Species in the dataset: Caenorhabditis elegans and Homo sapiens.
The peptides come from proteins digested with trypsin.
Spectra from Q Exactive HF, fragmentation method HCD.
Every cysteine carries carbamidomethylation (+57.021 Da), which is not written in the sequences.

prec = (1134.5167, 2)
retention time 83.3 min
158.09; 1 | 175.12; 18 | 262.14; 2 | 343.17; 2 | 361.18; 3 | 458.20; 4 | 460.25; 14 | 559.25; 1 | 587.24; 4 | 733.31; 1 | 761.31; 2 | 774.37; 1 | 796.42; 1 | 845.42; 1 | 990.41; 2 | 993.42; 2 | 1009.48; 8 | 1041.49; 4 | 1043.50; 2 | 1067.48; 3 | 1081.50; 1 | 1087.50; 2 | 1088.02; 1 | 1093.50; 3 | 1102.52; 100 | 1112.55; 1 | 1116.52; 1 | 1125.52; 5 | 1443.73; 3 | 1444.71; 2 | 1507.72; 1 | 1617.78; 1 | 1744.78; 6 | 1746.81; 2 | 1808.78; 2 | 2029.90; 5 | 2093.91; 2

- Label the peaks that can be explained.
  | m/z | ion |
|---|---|
| 175.12 | y(1)+ |
| 361.18 | y(3)+ |
| 460.25 | y(4)+ |
| 774.37 | y(7)+ |
| 845.42 | y(8)+ |
| 1507.72 | y(14)+ |
| 1041.49 | y(19)++ |
| 343.17 | b(3)+ |
| 458.20 | b(4)+ |
| 587.24 | b(5)+ |
| 761.31 | b(7)+ |
| 1808.78 | b(17)+ |
| 2093.91 | b(20)+ |
| 158.09 | y(1)-NH3+ |
| 1443.73 | y(14)-CH4SO+ |
| 1617.78 | y(16)-CH4SO+ |
| 1009.48 | y(19)-CH4SO++ |
| 1744.78 | b(17)-CH4SO+ |
| 2029.90 | b(20)-CH4SO+ |
| 559.25 | a(5)+ |
| 733.31 | a(7)+ |
| 1102.52 | p-CH4SO++ |
| 1125.52 | p-H2O++ |

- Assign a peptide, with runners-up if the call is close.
  1) ADRDESSPYAAM[+15.9949]LAAQDVADR - 0.99

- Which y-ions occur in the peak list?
  y1, y3, y4, y7, y8, y14 and y19.

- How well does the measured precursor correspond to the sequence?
  The expected m/z is 1134.5135, making the error +2.8 ppm.

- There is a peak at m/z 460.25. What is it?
  Peak m/z 460.25 -> y(4)+: the last 4 residues (VADR), charge 1+.

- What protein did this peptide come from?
  Small ribosomal subunit protein uS11 (rps-14, P48150, Caenorhabditis elegans), residues 65 to 85.